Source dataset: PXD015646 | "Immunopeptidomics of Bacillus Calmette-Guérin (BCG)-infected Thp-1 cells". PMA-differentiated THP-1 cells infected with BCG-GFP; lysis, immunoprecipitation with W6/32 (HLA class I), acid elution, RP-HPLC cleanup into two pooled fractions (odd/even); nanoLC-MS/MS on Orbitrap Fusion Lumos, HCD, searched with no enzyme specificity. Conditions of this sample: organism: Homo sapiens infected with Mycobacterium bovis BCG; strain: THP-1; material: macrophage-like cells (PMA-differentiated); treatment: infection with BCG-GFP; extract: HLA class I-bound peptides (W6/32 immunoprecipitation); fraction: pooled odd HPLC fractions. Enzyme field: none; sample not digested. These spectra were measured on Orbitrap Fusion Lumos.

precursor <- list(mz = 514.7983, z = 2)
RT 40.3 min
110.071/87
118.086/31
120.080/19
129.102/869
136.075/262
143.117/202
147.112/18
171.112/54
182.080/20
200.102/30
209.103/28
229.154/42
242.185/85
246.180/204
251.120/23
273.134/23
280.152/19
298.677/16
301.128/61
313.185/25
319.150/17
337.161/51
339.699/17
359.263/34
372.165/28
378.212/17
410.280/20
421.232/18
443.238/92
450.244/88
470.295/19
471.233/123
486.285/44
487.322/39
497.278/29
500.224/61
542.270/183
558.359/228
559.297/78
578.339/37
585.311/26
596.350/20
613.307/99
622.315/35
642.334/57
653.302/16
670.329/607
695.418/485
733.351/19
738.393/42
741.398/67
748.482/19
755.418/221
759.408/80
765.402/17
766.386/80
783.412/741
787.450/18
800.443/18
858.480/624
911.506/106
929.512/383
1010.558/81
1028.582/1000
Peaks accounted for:
118.086: y1
246.180: y2
359.263: y3
487.322: y4
558.359: y5
695.418: y6
858.480: y7
486.285: y8++
171.112: b2
471.233: b4
542.270: b5
670.329: b6
783.412: b7
911.506: b8
229.154: y2-NH3
470.295: y4-NH3
339.699: y6-NH3++
421.232: y7-NH3++
653.302: b6-NH3
765.402: b7-H2O
766.386: b7-NH3
143.117: a2
443.238: a4
642.334: a6
755.418: a7
1028.582: precursor
200.102: int(AQ)
209.103: int(HA)
242.185: int(LK)
273.134: int(YH-CO)
301.128: int(YH)
313.185: int(AQL)
337.161: int(HAQ)
372.165: int(YHA)
450.244: int(HAQL)
500.224: int(YHAQ)
110.071: immonium H
136.075: immonium Y
Candidate: GLYHAQLKV [secure, 99%]
Mods: none
Chemical formula: C48H77N13O12
Calculated mass: 1027.5815 Da
Explained intensity: 75%
Bond coverage: 8 of 8
From protein: Golgin subfamily B member 1 (GOLGB1, Q14789)
Residues: 2628-2636
Order not shown by the fragments: none